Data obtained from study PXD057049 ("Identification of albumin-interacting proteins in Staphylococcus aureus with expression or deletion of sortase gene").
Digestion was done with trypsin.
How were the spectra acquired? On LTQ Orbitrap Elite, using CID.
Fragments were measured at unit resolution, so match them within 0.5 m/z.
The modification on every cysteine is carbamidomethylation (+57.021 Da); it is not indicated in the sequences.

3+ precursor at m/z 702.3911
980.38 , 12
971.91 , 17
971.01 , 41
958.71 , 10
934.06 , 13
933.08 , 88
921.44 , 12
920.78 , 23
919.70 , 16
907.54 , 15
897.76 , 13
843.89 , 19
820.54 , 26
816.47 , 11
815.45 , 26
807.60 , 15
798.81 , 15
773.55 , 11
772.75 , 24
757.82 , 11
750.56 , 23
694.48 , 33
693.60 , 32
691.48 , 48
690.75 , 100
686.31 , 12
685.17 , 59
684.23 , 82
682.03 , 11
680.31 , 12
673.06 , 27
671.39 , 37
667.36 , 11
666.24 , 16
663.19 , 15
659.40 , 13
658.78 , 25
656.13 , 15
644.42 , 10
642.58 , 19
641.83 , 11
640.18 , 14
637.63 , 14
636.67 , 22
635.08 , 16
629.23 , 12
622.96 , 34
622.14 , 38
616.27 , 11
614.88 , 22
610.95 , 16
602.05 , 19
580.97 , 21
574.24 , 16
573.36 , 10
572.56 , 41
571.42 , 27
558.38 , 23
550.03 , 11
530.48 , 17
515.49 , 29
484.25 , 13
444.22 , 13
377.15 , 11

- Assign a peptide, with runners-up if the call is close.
  QLSYNNIKDADATLALVKK
Confidence: 99%
Other contenders: none

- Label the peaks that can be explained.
  y10++: 515.49
y5: 558.38
y11++: 572.56
b10++: 574.24
y17+++: 622.14
y6: 671.39
y13++: 693.60
y14++: 750.56
y15++: 807.60
y9: 958.71
b18-H2O++: 971.01

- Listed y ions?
  y5, y6, y9, y10, y11, y13, y14, y15 and y17.

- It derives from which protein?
  Bifunctional purine biosynthesis protein PurH (purH, P67543), residues 227 to 245.

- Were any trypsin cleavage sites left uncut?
  2, located after K8 and K18.